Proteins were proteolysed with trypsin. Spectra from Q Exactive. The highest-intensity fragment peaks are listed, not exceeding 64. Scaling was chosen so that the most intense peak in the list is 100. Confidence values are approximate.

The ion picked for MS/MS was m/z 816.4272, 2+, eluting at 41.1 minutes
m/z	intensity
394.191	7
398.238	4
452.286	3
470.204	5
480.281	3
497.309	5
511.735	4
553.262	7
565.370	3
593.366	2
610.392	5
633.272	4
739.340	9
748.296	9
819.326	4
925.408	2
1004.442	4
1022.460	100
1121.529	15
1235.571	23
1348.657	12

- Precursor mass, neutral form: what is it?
  The expression (m/z − 1.00728) × 2 evaluates to 1630.840 Da.

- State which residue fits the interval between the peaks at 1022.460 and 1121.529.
  The two peaks differ by 99.069; this matches valine (V), residue mass 99.068.

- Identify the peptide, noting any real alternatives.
  IGIINVPE[+57.0215]WYDAGK (0.90)

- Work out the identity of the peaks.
  internal GIIN: 398.238
internal PE[+57.0215]W: 470.204
y8^2: 511.735
y5: 553.262
b6-NH3: 593.366
b6: 610.392
internal PE[+57.0215]WY: 633.272
y6: 739.340
internal PE[+57.0215]WYD: 748.296
y7: 925.408
y8-H2O: 1004.442
y8: 1022.460
y9: 1121.529
y10: 1235.571
y11: 1348.657

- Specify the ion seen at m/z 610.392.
  m/z 610.392 is assigned as b6, that is, the first 6 residues (IGIINV), charge 1+.